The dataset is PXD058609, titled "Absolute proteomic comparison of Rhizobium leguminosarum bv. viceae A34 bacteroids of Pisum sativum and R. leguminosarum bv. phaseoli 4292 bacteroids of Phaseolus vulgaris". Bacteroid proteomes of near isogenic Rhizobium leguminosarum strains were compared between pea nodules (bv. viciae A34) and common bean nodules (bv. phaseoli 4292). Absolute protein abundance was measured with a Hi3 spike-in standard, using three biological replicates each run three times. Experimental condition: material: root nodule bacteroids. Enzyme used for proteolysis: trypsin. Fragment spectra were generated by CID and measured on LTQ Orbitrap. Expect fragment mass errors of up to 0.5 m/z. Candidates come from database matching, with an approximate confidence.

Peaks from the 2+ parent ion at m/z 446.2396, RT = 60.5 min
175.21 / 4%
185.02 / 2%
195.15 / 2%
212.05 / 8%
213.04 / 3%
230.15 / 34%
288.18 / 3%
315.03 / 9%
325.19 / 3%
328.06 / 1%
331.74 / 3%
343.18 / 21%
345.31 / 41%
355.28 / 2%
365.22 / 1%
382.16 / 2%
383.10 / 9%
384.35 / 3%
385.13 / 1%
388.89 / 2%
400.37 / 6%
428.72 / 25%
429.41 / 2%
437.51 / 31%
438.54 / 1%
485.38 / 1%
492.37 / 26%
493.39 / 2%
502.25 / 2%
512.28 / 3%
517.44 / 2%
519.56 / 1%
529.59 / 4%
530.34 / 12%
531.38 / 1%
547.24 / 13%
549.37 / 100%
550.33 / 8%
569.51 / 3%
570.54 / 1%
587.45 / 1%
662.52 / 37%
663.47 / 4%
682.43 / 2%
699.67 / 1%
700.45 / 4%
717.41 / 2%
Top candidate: DNLGFGLR - secure, 99%
Mods: none | Theoretical neutral mass: 890.4610 Da | Precursor mass error: +4.1 ppm | Cleavages seen: 6 of 7 | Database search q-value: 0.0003 | Species: Rhizobium leguminosarum | Residues the ladder does not order: D1-N2
Assignments:
175.21 / 4% "y1"
185.02 / 2% "unassigned"
195.15 / 2% "unassigned"
212.05 / 8% "b2-18"
213.04 / 3% "unassigned"
230.15 / 34% "b2"
288.18 / 3% "y2"
315.03 / 9% "unassigned"
325.19 / 3% "b3-18"
328.06 / 1% "unassigned"
331.74 / 3% "y6^2+"
343.18 / 21% "b3"
345.31 / 41% "y3"
355.28 / 2% "unassigned"
365.22 / 1% "unassigned"
382.16 / 2% "unassigned"
383.10 / 9% "unassigned"
384.35 / 3% "unassigned"
385.13 / 1% "unassigned"
388.89 / 2% "unassigned"
400.37 / 6% "b4"
428.72 / 25% "unassigned"
429.41 / 2% "unassigned"
437.51 / 31% "p-18^2+"
438.54 / 1% "unassigned"
485.38 / 1% "unassigned"
492.37 / 26% "y4"
493.39 / 2% "y4 13C"
502.25 / 2% "unassigned"
512.28 / 3% "unassigned"
517.44 / 2% "unassigned"
519.56 / 1% "unassigned"
529.59 / 4% "unassigned"
530.34 / 12% "b5-17"
531.38 / 1% "unassigned"
547.24 / 13% "b5"
549.37 / 100% "y5"
550.33 / 8% "y5 13C"
569.51 / 3% "unassigned"
570.54 / 1% "unassigned"
587.45 / 1% "unassigned"
662.52 / 37% "y6"
663.47 / 4% "y6 13C"
682.43 / 2% "unassigned"
699.67 / 1% "unassigned"
700.45 / 4% "b7-17"
717.41 / 2% "unassigned"